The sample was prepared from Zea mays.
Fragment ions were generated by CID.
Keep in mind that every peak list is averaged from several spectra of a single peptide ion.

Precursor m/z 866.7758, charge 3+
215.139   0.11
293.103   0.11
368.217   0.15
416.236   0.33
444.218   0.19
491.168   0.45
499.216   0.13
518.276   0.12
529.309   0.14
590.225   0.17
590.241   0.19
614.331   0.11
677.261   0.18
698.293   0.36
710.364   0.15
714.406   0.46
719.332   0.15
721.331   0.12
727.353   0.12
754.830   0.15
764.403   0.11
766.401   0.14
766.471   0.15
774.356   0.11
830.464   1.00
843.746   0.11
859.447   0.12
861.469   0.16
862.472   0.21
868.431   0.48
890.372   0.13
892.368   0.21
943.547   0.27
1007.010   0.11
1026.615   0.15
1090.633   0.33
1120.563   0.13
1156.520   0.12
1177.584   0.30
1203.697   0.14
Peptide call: AC[Carbamidomethyl]C[Carbamidomethyl]VVSGGVYENVLFLPVVQM[Oxidation]LK (good)
Molecular formula: C116H188N28O33S3 | Calculated monoisotopic mass: 2597.3056 Da | Bond coverage: 8 of 22 | Residues the ladder does not order: A1-V4, G7-V9, Y10-V13, P17-K23
Interpreted peaks: y7+ 830.464 | b4+ 491.168 | y9+ 1090.633 | y8+ 943.547 | b5+ 590.241 | b6+ 677.261 | y9-CH4SO+ 1026.615 | y7-CH4SO+ 766.471 | y10+ 1203.697 | b9+ 890.372